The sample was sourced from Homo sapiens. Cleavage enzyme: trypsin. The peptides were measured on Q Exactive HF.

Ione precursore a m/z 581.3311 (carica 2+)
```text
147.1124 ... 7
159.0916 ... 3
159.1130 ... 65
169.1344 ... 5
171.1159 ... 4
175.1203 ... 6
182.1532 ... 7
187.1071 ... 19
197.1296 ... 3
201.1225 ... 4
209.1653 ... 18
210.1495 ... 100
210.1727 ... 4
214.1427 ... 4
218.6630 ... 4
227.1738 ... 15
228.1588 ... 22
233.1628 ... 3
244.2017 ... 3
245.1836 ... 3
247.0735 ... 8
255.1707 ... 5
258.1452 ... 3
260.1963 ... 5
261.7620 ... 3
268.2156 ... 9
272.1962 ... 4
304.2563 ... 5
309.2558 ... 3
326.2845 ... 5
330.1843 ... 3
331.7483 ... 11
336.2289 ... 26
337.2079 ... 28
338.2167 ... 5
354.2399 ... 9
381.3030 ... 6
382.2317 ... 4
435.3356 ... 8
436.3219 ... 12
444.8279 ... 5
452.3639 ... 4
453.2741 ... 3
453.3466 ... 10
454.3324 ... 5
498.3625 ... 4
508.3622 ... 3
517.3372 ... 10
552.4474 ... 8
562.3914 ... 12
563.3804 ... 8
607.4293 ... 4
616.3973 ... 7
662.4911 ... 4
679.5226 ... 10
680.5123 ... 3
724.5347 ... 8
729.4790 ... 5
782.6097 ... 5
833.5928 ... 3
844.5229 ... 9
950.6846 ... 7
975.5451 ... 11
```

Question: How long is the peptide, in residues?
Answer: 11 residues long.

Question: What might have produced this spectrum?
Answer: SVMDLVGSILK
Confidence: confident, 99%

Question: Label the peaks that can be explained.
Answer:
| m/z | ion |
|---|---|
| 147.11 | y1 |
| 159.11 | a2 |
| 187.11 | b2 |
| 258.15 | int. GSI |
| 260.20 | y2 |
| 517.34 | y5 |
| 616.40 | y6 |
| 729.48 | y7 |
| 844.52 | y8 |
| 975.55 | y9 |

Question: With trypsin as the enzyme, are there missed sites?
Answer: None.

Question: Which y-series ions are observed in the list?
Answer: y1, y2, y5, y6, y7, y8 and y9.

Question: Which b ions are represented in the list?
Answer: b2.

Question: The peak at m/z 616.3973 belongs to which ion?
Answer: The peak at m/z 616.3973 is y6: the last 6 residues (VGSILK), charge 1+.